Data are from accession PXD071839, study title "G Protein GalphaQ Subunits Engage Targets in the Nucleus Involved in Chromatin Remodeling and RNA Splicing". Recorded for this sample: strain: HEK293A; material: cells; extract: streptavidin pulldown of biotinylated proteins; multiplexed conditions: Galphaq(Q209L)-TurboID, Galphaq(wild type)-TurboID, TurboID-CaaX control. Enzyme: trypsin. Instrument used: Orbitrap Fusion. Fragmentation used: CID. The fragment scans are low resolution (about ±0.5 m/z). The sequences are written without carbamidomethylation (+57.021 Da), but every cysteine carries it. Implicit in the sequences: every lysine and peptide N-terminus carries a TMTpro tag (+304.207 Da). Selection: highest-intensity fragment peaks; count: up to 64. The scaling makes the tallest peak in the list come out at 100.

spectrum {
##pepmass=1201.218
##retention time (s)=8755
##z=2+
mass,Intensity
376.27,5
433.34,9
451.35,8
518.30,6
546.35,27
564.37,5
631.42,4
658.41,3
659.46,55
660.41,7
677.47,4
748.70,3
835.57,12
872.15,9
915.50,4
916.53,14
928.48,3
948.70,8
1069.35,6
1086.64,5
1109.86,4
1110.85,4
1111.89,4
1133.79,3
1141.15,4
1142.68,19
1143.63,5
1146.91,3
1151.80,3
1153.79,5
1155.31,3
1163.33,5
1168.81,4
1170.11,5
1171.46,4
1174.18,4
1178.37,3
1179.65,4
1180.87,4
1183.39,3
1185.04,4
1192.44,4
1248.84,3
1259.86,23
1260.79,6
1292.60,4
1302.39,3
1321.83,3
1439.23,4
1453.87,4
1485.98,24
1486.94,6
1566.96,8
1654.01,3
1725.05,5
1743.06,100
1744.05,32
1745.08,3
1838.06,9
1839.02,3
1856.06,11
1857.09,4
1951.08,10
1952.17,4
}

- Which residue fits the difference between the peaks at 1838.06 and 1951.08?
  The step is 113.02; leucine or isoleucine (L/I) has residue mass 113.08 and matches it.

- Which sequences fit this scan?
  AGLLPCPEPTIISAILK (confidence 99%)

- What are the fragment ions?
  - 376.27: b1
- 433.34: b2
- 451.35: y1
- 518.30: a3
- 546.35: b3
- 564.37: y2
- 631.42: a4
- 659.46: b4
- 677.47: y3
- 748.70: y4
- 835.57: y5
- 872.15: y13 2+
- 916.53: b6
- 948.70: y6
- 1142.68: b8
- 1143.63: b8 13C
- 1192.44: prec-H2O 2+
- 1259.86: y9
- 1260.79: y9 13C
- 1453.87: b11
- 1485.98: y11
- 1486.94: y11 13C
- 1566.96: b12
- 1654.01: b13
- 1743.06: y13
- 1744.05: y13 13C
- 1838.06: b15
- 1856.06: y14
- 1857.09: y14 13C
- 1951.08: b16